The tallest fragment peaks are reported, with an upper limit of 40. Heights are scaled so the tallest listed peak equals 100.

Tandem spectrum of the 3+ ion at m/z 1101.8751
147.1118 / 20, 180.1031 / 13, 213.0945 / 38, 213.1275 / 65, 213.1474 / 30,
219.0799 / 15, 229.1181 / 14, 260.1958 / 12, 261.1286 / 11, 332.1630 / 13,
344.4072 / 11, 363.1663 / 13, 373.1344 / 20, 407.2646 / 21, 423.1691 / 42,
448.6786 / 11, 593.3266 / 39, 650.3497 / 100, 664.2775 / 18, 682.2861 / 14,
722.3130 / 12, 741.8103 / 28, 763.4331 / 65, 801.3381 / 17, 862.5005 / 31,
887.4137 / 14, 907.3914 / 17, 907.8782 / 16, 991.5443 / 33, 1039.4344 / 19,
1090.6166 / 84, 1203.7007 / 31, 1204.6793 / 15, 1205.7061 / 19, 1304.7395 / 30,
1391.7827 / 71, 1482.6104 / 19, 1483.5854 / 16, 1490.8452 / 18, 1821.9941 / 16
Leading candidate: M[Oxidation]FQSTAGSGGVQEDALM[Oxidation]AVSTLVEVLGGEFLK
Assignment confidence: 99%
Other possibilities: nothing close
Mods: oxidation on M1 and oxidation on M17; Chemical formula: C143H231N35O50S2; Monoisotopic mass: 3302.6050 Da; Precursor mass error: -0.5 ppm; Intensity explained: 71%; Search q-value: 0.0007; From protein: Importin subunit beta-1 (KPNB1, Q14974); Organism: Homo sapiens; Residues the ladder does not order: M1-Q3, S4-A6, G7-V11, Q12-A15, L16-A18, G28-E29
Labelled peaks: 147.1118 [y1] | 219.0799 [internal-M[Oxidation]A] | 229.1181 [internal-VE] | 260.1958 [y2] | 261.1286 [internal-LM[Oxidation]] | 332.1630 [internal-ALM[Oxidation]] | 363.1663 [internal-FQS] | 373.1344 [internal-QED] | 407.2646 [y3] | 423.1691 [b3] | 593.3266 [y5] | 650.3497 [y6] | 664.2775 [b6-18] | 682.2861 [b6] | 763.4331 [y7] | 862.5005 [y8] | 991.5443 [y9] | 1039.4344 [b11] | 1090.6166 [y10] | 1203.7007 [y11] | 1304.7395 [y12] | 1391.7827 [y13] | 1482.6104 [b15] | 1490.8452 [y14] | 1821.9941 [y17]

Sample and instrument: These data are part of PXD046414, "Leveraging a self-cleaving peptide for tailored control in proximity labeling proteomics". Organism: Homo sapiens. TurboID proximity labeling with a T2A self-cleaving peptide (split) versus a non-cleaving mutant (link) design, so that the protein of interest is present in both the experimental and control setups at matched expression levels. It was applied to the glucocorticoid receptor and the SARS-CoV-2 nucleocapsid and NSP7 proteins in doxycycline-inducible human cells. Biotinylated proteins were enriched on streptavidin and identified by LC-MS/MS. Recorded for this sample: material: cells; extract: streptavidin pull-down of biotinylated proteins. The digesting enzyme was trypsin. Data were collected on Q Exactive HF. These are deconvoluted peaks, so an ion of higher charge, the precursor included, can appear at its 1+ m/z.